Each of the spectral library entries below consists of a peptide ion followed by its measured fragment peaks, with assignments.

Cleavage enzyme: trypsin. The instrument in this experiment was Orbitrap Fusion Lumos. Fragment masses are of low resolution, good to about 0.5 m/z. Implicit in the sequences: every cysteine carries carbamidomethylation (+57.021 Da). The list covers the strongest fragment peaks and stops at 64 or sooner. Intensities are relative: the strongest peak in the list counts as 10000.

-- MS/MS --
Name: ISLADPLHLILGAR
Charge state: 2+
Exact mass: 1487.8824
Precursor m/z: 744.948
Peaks
110.1/367 [H immonium] 173.2/1132 [a2] 175.2/690 [y1] 183.2/795 [b2-H2O] 185.2/328 201.2/2649 [b2]
211.3/266 246.4/195 251.3/297 272.2/775 296.2/2991 [b3-H2O] 300.2/1464
303.3/1345 [y3] 314.3/971 [b3] 348.3/469 357.3/358 [a4] 369.3/532 385.4/632 [b4]
387.3/1885 390.3/2365 [y7²⁺] 397.2/239 411.3/210 416.3/1643 [y4] 446.9/416 [y8²⁺]
451.9/244 454.3/402 461.4/379 472.3/243 [a5] 482.3/504 [b5-H2O] 486.4/334
495.4/6074 [y9²⁺] 500.3/1082 [b5] 529.4/2159 [y5] 553.0/2084 [y10²⁺] 574.4/312 588.4/2118 [y11²⁺]
597.3/229 [b6] 642.5/3096 [y6] 643.5/229 [y6+i] 645.0/3347 [y12²⁺] 647.4/232 679.5/407 [y13-H2O²⁺]
687.7/372 688.5/3787 [y13²⁺] 689.5/195 710.4/233 [b7] 736.1/1025 [p-H2O²⁺] 760.4/181
779.5/3157 [y7] 780.4/313 [y7+i] 819.5/374 [a8] 847.5/683 [b8] 892.6/966 [y8] 960.6/606 [b9]
972.6/213 [y9-NH3] 989.6/10000 [y9] 990.6/1259 [y9+i] 1073.7/565 [b10] 1104.7/2886 [y10] 1105.7/308 [y10+i]
1175.7/2032 [y11] 1176.7/301 [y11+i] 1186.7/186 [b11] 1288.8/490 [y12]
How sure: good

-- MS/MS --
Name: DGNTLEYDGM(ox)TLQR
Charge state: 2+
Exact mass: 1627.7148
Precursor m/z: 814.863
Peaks
129.1/2456 130.2/1990 147.1/4968 173.2/1821 [b2] 175.2/4773 [y1] 187.1/2244
215.2/1705 216.2/1725 219.2/1486 228.3/1680 246.2/4136 247.3/1478
269.0/1615 274.3/3110 286.4/1587 287.1/3242 [b3] 303.3/2922 [y2] 317.2/2333
325.2/1433 341.2/1741 342.2/1810 352.3/2235 370.2/7686 [b4-H2O] 371.2/1921
388.2/5903 [b4] 412.3/1470 416.2/1718 [y3] 438.3/2966 455.3/2095 456.3/4043
483.3/3491 [b5-H2O] 484.3/2532 517.4/2678 [y4] 518.3/1577 525.3/1853 541.4/2135
567.4/1906 582.1/1671 595.4/1549 612.4/1743 [b6-H2O or y10-H2O²⁺] 613.3/1964 [b6-NH3] 657.4/4463
665.4/1493 673.5/3025 682.4/2024 683.5/2496 701.5/1626 721.4/5918 [y6]
756.3/1974 772.5/3735 796.6/3894 797.5/1742 805.7/8892 [p-H2O²⁺] 806.6/1853
836.5/4800 [y7] 928.6/2015 935.5/8999 999.5/8848 [y8] 1015.8/1504 1064.5/10000
1110.7/1565 1128.5/7793 [y9] 1177.6/2467 1241.8/1852 [y10]
How sure: firm

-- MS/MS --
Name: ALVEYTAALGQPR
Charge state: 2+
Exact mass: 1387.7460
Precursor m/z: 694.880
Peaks
110.2/760 136.1/1505 [Y immonium] 157.1/4368 [a2] 159.1/871 175.2/1951 [y1] 185.1/8472 [b2]
187.2/740 199.3/3647 201.2/2438 213.3/1345 227.2/2394 229.2/4111
239.2/1320 255.2/1056 [y2-NH3] 261.2/925 265.2/919 272.3/3867 [y2] 284.2/3706 [b3]
289.2/1025 314.2/1000 328.3/1498 335.2/10000 342.3/9087 343.2/760
364.1/780 373.3/806 385.3/922 [a4] 392.3/760 400.3/1550 [y3] 402.3/770
413.3/2159 [b4] 427.4/2433 441.3/2218 447.3/1063 455.4/1583 457.3/7407 [y4]
518.3/742 526.5/742 547.3/4302 548.3/1030 570.4/4658 [y5] 618.3/889
641.5/6167 [y6] 642.4/876 [y6+i] 658.4/990 659.3/955 675.4/4077 685.9/1040 [p-H2O²⁺]
712.5/6909 [y7] 713.5/865 [y7+i] 715.5/766 813.5/9907 [y8] 814.4/1189 [y8+i] 819.5/799 [b8]
835.3/7158 875.4/782 934.4/5283 976.6/7344 [y9] 977.5/1061 [y9+i] 1047.5/1091
1105.6/6514 [y10] 1106.5/968 [y10+i] 1162.5/2051 1204.6/1298 [y11]
How sure: firm

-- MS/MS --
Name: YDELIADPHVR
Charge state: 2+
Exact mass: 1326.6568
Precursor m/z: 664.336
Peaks
129.1/230 136.1/1688 171.2/239 175.2/773 [y1] 185.2/670 186.2/250
197.2/251 199.2/354 207.3/223 213.2/337 215.2/400 227.1/225
233.2/412 235.3/331 243.2/707 245.2/681 251.2/1027 [a2] 270.3/480
271.3/338 279.2/3247 [b2] 284.3/252 300.4/240 358.2/1169 380.2/390 [a3]
404.3/241 [y7²⁺] 408.2/4270 [b3] 409.3/293 [b3+i] 460.6/287 471.3/309 475.2/444
476.3/283 491.3/450 [y4-NH3] 493.3/603 [a4] 503.3/340 [b4-H2O] 508.3/10000 [y4] 509.3/767 [y4+i]
514.3/266 516.3/334 521.3/2258 [b4] 558.1/676 562.9/311 585.5/264
606.4/382 608.0/304 623.3/1322 [y5] 634.3/283 [b5] 636.3/231 646.5/562
655.5/597 [p-H2O²⁺] 694.4/4160 [y6] 695.4/438 [y6+i] 807.5/3799 [y7] 808.4/382 [y7+i] 815.6/243
816.5/482 817.5/352 841.4/460 920.6/1238 [y8] 944.6/319 945.6/335
1049.6/610 [y9] 1114.7/320 1115.7/379 1164.5/257
How sure: firm

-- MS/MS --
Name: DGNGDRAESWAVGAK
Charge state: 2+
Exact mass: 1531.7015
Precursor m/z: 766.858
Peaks
129.1/3701 [y1-H2O] 130.0/3367 147.1/5635 [y1] 157.1/390 159.1/1937 [W immonium] 169.2/617
200.1/703 [y2-H2O] 218.2/2742 [y2] 228.2/720 240.2/421 275.2/10000 [y3] 276.1/663
287.1/462 [b3] 301.3/588 343.2/521 374.3/3967 [y4] 377.2/1342 391.3/784
409.2/405 425.3/384 445.3/1565 [y5] 513.3/412 521.7/562 523.2/434
529.5/469 530.7/1537 535.9/1084 [b10-H2O²⁺] 537.8/1891 [y10²⁺] 544.9/1283 [b10²⁺] 571.5/1234
577.5/391 580.4/1571 [b11²⁺] 608.7/403 615.4/551 620.4/541 623.8/424 [y12²⁺]
631.5/540 [y6] 649.4/488 658.3/681 668.9/434 700.4/847 [y7-H2O or y14-H2O²⁺] 702.8/587
709.5/6250 [y14²⁺] 718.3/1133 [y7] 749.1/1289 758.1/3325 [p-H2O²⁺] 815.5/1216 [b8] 902.3/1499 [b9]
903.3/424 [b9+i] 918.6/505 [y9] 1030.4/751 1044.5/520 1060.5/510 [a10] 1088.5/1541 [b10]
1115.7/608 1131.5/1205 [a11] 1143.6/386 1159.5/3423 [b11] 1160.5/593 [b11+i] 1230.6/1287 [a12]
1231.5/389 1258.6/1351 [b12] 1315.6/509 [b13] 1386.6/521 [b14]
How sure: firm

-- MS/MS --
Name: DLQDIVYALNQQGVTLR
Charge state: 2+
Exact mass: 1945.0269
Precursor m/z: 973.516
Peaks
129.2/2257 133.1/3486 147.2/1993 159.2/2263 169.2/1793 175.1/3271 [y1]
185.2/1705 187.3/2832 197.2/1938 201.2/4958 [a2] 204.1/2444 210.1/2764
211.2/1670 212.2/2273 215.2/1714 225.2/1852 229.2/3005 [b2] 240.3/1736
242.3/2212 243.2/2428 244.1/5308 270.2/2249 [y2-H2O] 288.1/1832 [y2] 325.3/1757
329.3/1697 [a3] 340.2/2856 [b3-NH3] 341.2/2428 353.2/3977 355.2/1746 357.2/5542 [b3]
389.3/4429 [y3] 412.2/2529 425.3/1692 427.3/1770 438.4/1921 446.4/1681
454.3/1865 [b4-H2O] 455.2/1785 472.2/10000 [b4] 487.4/1768 526.2/2377 542.3/2028
545.3/2174 [y5] 555.3/1772 557.3/2634 [a5] 585.3/3958 [b5] 590.2/2096 600.5/1805
617.4/2507 673.5/1790 [y6] 684.4/1827 [b6] 689.3/3372 771.0/2087 788.1/2174
801.5/2871 [y7] 803.4/1725 902.4/2269 915.5/5088 [y8] 948.4/2161 949.5/2106
1028.6/4709 [y9] 1099.6/5142 [y10] 1262.6/4685 [y11] 1361.7/2087 [y12]
How sure: firm